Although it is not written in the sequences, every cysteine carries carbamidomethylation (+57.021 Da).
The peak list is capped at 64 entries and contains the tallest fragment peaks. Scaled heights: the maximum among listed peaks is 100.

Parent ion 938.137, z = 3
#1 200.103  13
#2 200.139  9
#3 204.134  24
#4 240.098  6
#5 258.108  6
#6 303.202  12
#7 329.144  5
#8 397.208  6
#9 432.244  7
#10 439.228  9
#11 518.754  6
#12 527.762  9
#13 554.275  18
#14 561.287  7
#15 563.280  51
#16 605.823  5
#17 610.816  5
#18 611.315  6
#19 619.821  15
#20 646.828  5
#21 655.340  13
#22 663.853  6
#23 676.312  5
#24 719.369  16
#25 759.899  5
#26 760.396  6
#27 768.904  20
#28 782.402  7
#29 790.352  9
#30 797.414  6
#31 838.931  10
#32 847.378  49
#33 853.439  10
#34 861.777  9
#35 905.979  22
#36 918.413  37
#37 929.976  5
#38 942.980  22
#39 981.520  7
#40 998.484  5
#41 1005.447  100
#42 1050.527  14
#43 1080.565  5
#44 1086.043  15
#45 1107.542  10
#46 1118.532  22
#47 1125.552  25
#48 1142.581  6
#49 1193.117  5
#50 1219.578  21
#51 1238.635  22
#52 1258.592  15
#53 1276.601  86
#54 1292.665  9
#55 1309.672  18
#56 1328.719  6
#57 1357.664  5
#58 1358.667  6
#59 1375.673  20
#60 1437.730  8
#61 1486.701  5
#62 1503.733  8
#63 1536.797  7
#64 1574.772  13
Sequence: EQAKPIADSNAIAQVGTISAGNDEEVGK 0.99
Modifications: none
Molecular formula: C117H194N34O46
Backbone bonds with an ion: 20 of 27
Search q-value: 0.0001
Peak identities:
y2+	204.134
y3+	303.202
y4+	432.244
y5+	561.287
y6+	676.312
y7+	790.352
y8+	847.378
y9+	918.413
y10+	1005.447
y11+	1118.532
y12+	1219.578
y13+	1276.601
y14+	1375.673
y15+	1503.733
y16+	1574.772
b2+	258.108
b3+	329.144
b8+	853.439
b10++	527.762
b11+	1125.552
b11++	563.280
b12+	1238.635
b12++	619.821
b13+	1309.672
b13++	655.340
b14+	1437.730
b14++	719.369
b15+	1536.797
b15++	768.904
b16++	797.414
y13-H2O+	1258.592
y14-H2O+	1357.664
y15-NH3+	1486.701
b2-H2O+	240.098
b4-H2O+	439.228
b10-H2O++	518.754
b11-H2O+	1107.542
b11-H2O++	554.275
b12-H2O++	610.816
b13-NH3++	646.828
b15-H2O++	759.899
b15-NH3++	760.396
b17-H2O++	838.931
QA internal	200.103
AK internal	200.139
PIAD internal	397.208
b12-H2O++ 13C	611.315
y14-H2O+ 13C	1358.667

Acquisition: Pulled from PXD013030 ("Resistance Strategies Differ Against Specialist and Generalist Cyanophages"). Sample conditions: organism: Synechococcus; treatment: cyanophage infection. The peptides result from digestion with trypsin. These are HCD spectra acquired on Q Exactive.